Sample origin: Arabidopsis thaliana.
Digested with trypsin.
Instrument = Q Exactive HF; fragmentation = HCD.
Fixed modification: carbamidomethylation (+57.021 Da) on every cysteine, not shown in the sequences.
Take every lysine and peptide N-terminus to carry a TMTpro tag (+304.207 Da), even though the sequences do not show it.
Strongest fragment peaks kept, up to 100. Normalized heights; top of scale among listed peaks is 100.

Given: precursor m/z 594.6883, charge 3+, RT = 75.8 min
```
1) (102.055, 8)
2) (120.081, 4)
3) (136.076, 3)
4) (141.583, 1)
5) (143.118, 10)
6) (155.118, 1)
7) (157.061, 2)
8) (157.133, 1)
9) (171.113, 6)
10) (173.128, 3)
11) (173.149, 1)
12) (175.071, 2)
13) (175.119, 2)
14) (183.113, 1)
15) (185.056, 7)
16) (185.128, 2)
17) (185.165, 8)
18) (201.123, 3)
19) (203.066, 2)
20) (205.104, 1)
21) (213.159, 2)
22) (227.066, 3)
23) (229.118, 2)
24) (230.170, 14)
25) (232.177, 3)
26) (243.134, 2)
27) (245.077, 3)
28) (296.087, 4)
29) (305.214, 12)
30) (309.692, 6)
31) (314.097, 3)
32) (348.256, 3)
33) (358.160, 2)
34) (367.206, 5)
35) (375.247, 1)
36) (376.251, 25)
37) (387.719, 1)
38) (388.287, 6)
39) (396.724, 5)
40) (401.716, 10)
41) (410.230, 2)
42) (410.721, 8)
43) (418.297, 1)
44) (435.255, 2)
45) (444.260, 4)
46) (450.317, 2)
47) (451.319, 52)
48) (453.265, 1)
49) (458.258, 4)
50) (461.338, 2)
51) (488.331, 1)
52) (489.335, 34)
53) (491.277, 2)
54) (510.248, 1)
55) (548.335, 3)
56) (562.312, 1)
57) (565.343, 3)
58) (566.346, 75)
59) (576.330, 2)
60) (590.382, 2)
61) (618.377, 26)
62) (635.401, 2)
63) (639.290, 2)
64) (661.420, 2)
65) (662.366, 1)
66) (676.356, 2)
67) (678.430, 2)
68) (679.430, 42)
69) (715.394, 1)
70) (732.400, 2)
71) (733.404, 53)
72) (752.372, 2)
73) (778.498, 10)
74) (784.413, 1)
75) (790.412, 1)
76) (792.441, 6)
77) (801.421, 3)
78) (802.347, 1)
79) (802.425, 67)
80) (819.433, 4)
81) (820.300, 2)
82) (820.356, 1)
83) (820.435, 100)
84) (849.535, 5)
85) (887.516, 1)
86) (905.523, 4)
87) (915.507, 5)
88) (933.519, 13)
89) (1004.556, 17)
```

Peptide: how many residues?
The peptide is 11 residues long.

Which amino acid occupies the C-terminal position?
K, that is, lysine.

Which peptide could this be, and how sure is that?
ALEDSIAVLDK, probability 99%

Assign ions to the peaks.
m/z 820.435: b(5)
m/z 566.346: y(2)
m/z 802.425: b(5)-H2O
m/z 733.404: b(4)
m/z 451.319: y(1)
m/z 679.430: y(3)
m/z 489.335: b(2)
m/z 618.377: b(3)
m/z 376.251: b(1)
m/z 1004.556: b(7)
m/z 933.519: b(6)
m/z 305.214: cleaved tag
m/z 143.118: internal AV-CO
m/z 778.498: y(4)
m/z 102.055: imm. E
m/z 185.165: internal VL-CO
m/z 185.056: internal DS-H2O
m/z 171.113: internal AV
m/z 792.441: a(5)
m/z 849.535: y(5)
m/z 915.507: b(6)-H2O
m/z 905.523: a(6)
m/z 245.077: internal ED
m/z 201.123: internal SI
m/z 227.066: internal ED-H2O
m/z 173.128: internal SI-CO
m/z 348.256: a(1)
m/z 548.335: y(2)-H2O
m/z 213.159: internal VL
m/z 661.420: y(3)-H2O
m/z 185.128: internal IA
m/z 203.066: internal DS
m/z 229.118: internal LD
m/z 461.338: a(2)
m/z 175.071: internal DS-CO
m/z 358.160: internal LED
m/z 243.134: internal LE
m/z 590.382: a(3)
m/z 715.394: b(4)-H2O
m/z 183.113: internal SI-H2O
m/z 157.133: internal IA-CO

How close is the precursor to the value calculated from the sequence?
m/z (calc) = 594.6883; error = -0.1 ppm.

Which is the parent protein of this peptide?
T-complex protein 1 subunit gamma (CCT3, Q84WV1), residues 127 to 137; the same sequence is also encoded elsewhere (other genes: 1).

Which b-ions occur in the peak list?
b1, b2, b3, b4, b5, b6 and b7.